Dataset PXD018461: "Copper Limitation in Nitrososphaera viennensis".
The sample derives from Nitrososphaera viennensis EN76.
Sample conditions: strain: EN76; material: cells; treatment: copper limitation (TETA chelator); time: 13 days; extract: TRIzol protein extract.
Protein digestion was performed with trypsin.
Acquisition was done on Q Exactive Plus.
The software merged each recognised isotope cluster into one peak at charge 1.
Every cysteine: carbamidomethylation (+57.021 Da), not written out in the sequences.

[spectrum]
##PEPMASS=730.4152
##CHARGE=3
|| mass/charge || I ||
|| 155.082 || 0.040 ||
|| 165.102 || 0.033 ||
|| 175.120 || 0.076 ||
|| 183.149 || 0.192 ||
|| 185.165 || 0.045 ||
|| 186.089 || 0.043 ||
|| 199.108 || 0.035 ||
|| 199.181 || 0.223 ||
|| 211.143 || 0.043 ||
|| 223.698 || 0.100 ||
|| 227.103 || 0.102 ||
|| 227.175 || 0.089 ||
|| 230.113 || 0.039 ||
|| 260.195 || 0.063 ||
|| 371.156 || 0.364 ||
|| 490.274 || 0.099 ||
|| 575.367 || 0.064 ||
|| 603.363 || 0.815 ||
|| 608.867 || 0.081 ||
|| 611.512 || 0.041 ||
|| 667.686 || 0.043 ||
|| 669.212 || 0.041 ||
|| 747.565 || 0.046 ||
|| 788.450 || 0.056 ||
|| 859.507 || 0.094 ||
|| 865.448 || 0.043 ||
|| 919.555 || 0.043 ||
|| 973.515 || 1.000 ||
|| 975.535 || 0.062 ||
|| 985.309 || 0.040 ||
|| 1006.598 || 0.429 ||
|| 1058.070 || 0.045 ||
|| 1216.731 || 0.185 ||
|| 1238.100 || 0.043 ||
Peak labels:
y(2) +IK 260.20
y(8) 1006.60
y(10) +PI 1216.73
y(10)^2+ 608.87
b(4) 490.27
b(5) +I 603.36
b(9) 973.52
a(5) 575.37
int(IP-28) 183.15
int(IP) 211.14
int(QT) 230.11
int(PSAD) 371.16
Top hit: RYIGIPSADPIFQTLKEIK (fairly confident, 90%)
Molecular formula: C102H165N25O28 | Calculated mass: 2188.2256 Da | Error: -0.8 ppm | From protein: Radical SAM domain protein (NVIE_027250, A0A060HU99) | Protein's organism: Nitrososphaera viennensis | Measured neutral mass: 2188.224 Da | Order not fixed by the main ion series: R1-G4, P6-D9, P10-I11, F12-E17, I18-K19